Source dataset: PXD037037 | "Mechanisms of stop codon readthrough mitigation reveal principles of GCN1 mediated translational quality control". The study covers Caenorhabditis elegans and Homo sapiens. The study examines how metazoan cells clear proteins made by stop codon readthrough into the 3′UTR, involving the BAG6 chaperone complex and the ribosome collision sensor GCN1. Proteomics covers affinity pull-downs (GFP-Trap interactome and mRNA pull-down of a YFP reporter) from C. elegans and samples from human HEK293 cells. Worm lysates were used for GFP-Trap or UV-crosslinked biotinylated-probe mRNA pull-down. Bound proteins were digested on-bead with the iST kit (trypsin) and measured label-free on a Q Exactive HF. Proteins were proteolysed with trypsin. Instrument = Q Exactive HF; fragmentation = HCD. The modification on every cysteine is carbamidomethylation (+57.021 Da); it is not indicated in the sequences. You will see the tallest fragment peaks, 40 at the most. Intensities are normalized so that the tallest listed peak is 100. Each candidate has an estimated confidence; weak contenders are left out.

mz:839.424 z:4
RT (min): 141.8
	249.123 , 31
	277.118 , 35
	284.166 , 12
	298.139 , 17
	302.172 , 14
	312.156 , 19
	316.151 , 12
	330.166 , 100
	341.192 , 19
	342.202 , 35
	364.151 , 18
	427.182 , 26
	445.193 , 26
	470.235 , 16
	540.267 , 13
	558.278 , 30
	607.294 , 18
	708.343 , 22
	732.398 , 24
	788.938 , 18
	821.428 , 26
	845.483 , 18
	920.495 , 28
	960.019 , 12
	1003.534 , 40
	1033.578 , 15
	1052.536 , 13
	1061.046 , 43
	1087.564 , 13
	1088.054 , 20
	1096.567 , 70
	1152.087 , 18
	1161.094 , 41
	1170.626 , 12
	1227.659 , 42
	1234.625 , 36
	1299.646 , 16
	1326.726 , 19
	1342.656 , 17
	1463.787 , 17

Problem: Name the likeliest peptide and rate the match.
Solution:
1) TDIIDLSEFEADSNDILHVGHIVLTHEGHK (98%)

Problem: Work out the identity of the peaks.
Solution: 341.192: y3 | 470.235: y4 | 607.294: y5 | 708.343: y6 | 821.428: y7 | 920.495: y8 | 1033.578: y9 | 1170.626: y10 | 1227.659: y11 | 1326.726: y12 | 1463.787: y13 | 732.398: y13++ | 788.938: y14++ | 845.483: y15++ | 960.019: y17++ | 1003.534: y18++ | 1061.046: y19++ | 1096.567: y20++ | 1161.094: y21++ | 1234.625: y22++ | 1342.656: y24++ | 330.166: b3 | 558.278: b5 | 1052.536: y19-NH3++ | 1087.564: y20-H2O++ | 1088.054: y20-NH3++ | 1152.087: y21-H2O++ | 312.156: b3-H2O | 540.267: b5-H2O | 302.172: a3 | 249.123: internal EF-CO | 277.118: internal EF | 298.139: internal DLS-H2O | 316.151: internal DLS | 342.202: internal DII | 364.151: internal SEF | 445.193: internal DLSE

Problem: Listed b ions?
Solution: b3 and b5.

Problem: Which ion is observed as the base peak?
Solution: The peak at m/z 330.166 belongs to b3, i.e. the first 3 residues (TDI), charge 1+.